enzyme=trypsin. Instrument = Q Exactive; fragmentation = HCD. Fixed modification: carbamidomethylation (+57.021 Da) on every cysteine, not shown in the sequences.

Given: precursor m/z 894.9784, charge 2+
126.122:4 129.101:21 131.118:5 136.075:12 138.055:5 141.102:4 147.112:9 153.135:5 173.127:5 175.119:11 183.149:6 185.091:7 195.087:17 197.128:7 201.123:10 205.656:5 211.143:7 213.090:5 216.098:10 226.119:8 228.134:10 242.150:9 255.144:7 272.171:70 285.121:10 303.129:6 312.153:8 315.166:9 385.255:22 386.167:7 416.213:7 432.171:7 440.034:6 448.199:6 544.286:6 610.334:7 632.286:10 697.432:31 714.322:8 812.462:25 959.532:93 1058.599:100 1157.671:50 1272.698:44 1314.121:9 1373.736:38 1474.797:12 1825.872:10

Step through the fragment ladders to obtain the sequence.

The 2+ precursor at m/z 894.9784 corresponds to a neutral mass of 1787.942 Da.

Start at 19.018 (water plus a proton) and follow the y series from the C-terminus:
y1 175.119: +156.101 = R
y2 272.171: +97.052 = P
y3 385.255: +113.084 = L/I
y? 697.432: +312.177 = an open gap
y? 812.462: +115.030 = D
y? 959.532: +147.070 = F
y? 1058.599: +99.067 = V
y? 1157.671: +99.072 = V
y? 1272.698: +115.027 = D
y? 1373.736: +101.038 = T
y? 1474.797: +101.061 = T
From the final y ion to the whole peptide (MH+): 314.15 = a gap (could be Q + W, in either order)

b ladder, read from the N-terminal end, beginning with a proton (1.007):
b2 201.123: +200.116 = a gap (could be L/I + S, or T + V, in either order)
b3 315.166: +114.043 = N
b4 416.213: +101.047 = T
b6 632.286: +216.073 = a gap (could be D + T, or E + S, in either order)

Combined: [200.116]NTTDVVFD[312.177]LPR. These steps give only the mass of each gap. Leu and Ile weigh the same, so both are written L.

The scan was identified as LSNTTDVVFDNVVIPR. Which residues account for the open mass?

The gap of 200.116 is LS, calculated 200.116.
The gap of 312.177 is NVV, calculated 312.180.
Peptide mass: 1787.942 Da (calculated).

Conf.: near certain
Ion assignments:
ion	m/z
y9	1058.60
y8	959.53
y2	272.17
y10	1157.67
y11	1272.70
y12	1373.74
y6	697.43
y7	812.46
y3	385.26
y13	1474.80
y1	175.12
b6	632.29
b2	201.12
int SNT-H2O	285.12
int NT	216.10
b3	315.17
b7-NH3	714.32
b4	416.21
int NTTD	432.17
y2-NH3	255.14
int IP	211.14
int IP-CO	183.15
int SNT	303.13
a2	173.13